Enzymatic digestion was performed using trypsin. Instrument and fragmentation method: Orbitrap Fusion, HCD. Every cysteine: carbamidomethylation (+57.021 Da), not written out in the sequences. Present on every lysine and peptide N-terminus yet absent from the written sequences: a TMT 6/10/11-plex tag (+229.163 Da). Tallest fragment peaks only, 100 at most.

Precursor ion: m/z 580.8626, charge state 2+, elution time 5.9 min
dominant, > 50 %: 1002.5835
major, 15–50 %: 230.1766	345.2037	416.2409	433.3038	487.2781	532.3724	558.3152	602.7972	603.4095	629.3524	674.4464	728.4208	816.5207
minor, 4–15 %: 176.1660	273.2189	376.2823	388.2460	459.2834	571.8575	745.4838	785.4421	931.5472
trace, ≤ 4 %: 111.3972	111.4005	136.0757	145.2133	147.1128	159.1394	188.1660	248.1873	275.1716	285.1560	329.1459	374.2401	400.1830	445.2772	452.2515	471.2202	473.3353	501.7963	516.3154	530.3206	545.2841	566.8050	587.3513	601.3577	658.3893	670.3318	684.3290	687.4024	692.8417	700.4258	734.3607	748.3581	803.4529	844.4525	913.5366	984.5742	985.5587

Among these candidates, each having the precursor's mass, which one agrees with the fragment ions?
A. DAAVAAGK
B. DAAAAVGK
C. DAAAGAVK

B; DAAAAVGK.

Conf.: almost certain
Assignments: y1+ = 376.2823, y2+ = 433.3038, y3+ = 532.3724, y4+ = 603.4095, y5+ = 674.4464, y6+ = 745.4838, y7+ = 816.5207, b1+ = 345.2037, b2+ = 416.2409, b3+ = 487.2781, b4+ = 558.3152, b5+ = 629.3524, b6+ = 728.4208, b7+ = 785.4421, a2+ = 388.2460, a3+ = 459.2834, a4+ = 530.3206, a5+ = 601.3577, a6+ = 700.4258, precursor-H2O++ = 571.8575